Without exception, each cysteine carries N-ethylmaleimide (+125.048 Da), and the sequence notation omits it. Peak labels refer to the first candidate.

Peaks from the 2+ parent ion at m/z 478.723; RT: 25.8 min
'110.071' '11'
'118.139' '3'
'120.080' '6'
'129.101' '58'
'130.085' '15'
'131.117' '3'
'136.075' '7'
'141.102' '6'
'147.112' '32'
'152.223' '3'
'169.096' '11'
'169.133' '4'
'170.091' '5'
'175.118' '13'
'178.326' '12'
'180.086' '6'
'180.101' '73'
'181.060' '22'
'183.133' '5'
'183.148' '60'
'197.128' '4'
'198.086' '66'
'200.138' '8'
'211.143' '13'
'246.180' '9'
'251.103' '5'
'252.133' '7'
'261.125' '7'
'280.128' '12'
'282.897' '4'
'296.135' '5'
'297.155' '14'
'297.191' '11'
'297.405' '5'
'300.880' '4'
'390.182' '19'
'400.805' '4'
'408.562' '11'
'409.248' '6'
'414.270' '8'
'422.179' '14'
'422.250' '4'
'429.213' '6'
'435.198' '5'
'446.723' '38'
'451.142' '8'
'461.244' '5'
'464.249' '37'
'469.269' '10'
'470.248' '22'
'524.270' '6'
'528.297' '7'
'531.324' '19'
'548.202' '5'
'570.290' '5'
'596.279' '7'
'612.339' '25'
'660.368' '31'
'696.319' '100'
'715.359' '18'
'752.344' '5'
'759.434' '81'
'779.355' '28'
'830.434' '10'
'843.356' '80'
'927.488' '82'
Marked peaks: y1 +K (147.112) | y2 +V (246.180) | y3 +Y (409.248) | y4 +D (524.270) | y6 +GD (696.319) | y7 +M[Oxidation] (843.356) | y7²⁺ (422.179) | b2 +IM[Oxidation] (261.125) | b5 +GDD (548.202) | y1-H2O (129.101) | y1-NH3 (130.085) | y7-CH4SO (779.355) | y7-CH4SO²⁺ (390.182) | b2-CH4SO (197.128) | parent-CH4SO²⁺ (446.723) | int(GDDY) (451.142) | imm(Y) (136.075)
Candidate sequences:
1. IM[Oxidation]GDDYVK, probability 99%
Calculated mass: 955.4321 Da
Explained intensity: 35%
Bonds covered: 6 of 7
Neutral mass: 955.431 Da
Order not fixed by the main ion series: G3-D4

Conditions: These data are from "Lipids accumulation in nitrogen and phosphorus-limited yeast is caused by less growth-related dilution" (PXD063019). The study's record names Yarrowia lipolytica and Rhodotorula toruloides. Sample details: strain: IFO0880; material: cells; method: label-free data-dependent acquisition, Orbitrap Fusion Lumos. The protease here was trypsin. The experiment used HCD for fragmentation.